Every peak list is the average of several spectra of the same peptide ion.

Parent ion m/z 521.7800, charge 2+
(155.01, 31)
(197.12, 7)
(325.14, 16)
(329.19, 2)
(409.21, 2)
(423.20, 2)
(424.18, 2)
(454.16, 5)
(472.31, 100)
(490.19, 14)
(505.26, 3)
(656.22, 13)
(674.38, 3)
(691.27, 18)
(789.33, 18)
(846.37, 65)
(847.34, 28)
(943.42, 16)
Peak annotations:
197.12,b2
325.14,a4
424.18,b5
472.31,y9++
490.19,y4
789.33,y7
846.37,y8
847.34,y8 M+1
943.42,y9
Plausible peptides:
  VPGVAESDLR	99%
Modified residues: none
Formula: C44H75N13O16
Theoretical neutral mass: 1041.5455 Da
Share of listed intensity explained: 77%

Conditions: The sample was obtained from Zea mays. These are HCD spectra. Fragment tolerance: 0.5 m/z.